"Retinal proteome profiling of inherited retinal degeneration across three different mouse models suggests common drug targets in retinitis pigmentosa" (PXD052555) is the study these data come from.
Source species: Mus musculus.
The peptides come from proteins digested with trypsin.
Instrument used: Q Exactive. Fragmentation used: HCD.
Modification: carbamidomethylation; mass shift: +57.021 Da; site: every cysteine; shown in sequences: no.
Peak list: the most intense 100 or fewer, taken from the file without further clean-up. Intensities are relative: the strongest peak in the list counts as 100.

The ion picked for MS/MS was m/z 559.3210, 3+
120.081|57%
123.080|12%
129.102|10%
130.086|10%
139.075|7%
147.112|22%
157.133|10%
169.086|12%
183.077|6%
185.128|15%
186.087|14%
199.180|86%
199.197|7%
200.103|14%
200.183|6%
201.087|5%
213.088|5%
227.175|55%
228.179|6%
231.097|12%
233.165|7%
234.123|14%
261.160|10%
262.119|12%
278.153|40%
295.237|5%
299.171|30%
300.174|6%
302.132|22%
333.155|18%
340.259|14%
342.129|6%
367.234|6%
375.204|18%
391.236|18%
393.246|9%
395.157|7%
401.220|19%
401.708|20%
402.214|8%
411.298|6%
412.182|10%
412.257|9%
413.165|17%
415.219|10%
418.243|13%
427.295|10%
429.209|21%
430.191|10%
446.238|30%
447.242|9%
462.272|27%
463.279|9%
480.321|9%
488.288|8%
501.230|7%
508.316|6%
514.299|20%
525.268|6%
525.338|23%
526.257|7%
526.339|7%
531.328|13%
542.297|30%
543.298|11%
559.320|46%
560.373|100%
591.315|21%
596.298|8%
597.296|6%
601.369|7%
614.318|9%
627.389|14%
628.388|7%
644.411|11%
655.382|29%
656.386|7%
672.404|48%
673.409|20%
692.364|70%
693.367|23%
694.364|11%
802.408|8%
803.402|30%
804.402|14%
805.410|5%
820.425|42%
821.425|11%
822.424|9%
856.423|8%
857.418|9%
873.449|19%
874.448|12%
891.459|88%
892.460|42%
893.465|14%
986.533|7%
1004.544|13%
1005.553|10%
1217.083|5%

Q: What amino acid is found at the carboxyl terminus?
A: Lysine, written K.

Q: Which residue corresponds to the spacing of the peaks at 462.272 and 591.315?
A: Gap 129.043: glutamate (E), residue mass 129.043.

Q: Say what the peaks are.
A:
m/z 147.112: y1
m/z 278.153: y2
m/z 391.236: y3
m/z 462.272: y4
m/z 591.315: y5
m/z 692.364: y6
m/z 820.425: y7
m/z 891.459: y8
m/z 446.238: y8++
m/z 1004.544: y9
m/z 227.175: b2
m/z 340.259: b3
m/z 411.298: b4
m/z 525.338: b5
m/z 672.404: b6
m/z 129.102: y1-H2O
m/z 130.086: y1-NH3
m/z 802.408: y7-H2O
m/z 803.402: y7-NH3
m/z 401.708: y7-H2O++
m/z 873.449: y8-H2O
m/z 986.533: y9-H2O
m/z 508.316: b5-NH3
m/z 655.382: b6-NH3
m/z 199.180: a2
m/z 644.411: a6
m/z 559.320: p+++
m/z 157.133: int. LA-CO
m/z 183.077: int. EA-H2O
m/z 185.128: int. LA
m/z 186.087: int. AN
m/z 200.103: int. AQ
m/z 201.087: int. EA
m/z 213.088: int. TE-H2O
m/z 231.097: int. TE
m/z 233.165: int. FL-CO
m/z 234.123: int. NF-CO
m/z 261.160: int. FL
m/z 262.119: int. NF
m/z 299.171: int. LAN
m/z 302.132: int. TEA
m/z 333.155: int. ANF
m/z 375.204: int. NFL
m/z 412.257: int. LLAN
m/z 415.219: int. TEAL
m/z 430.191: int. AQTE
m/z 120.081: imm F
m/z 200.183: a2 13C
m/z 228.179: b2 13C
m/z 300.174: int. LAN 13C
m/z 463.279: y4 13C
m/z 526.339: b5 13C
m/z 656.386: b6-NH3 13C
m/z 673.409: b6 13C
m/z 693.367: y6 13C
m/z 804.402: y7-NH3 13C
m/z 805.410: y7-NH3 13C2
m/z 821.425: y7 13C
m/z 822.424: y7 13C2
m/z 874.448: y8-H2O 13C
m/z 892.460: y8 13C
m/z 893.465: y8 13C2
m/z 1005.553: y9 13C

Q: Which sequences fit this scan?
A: ILLANFLAQTEALMK, high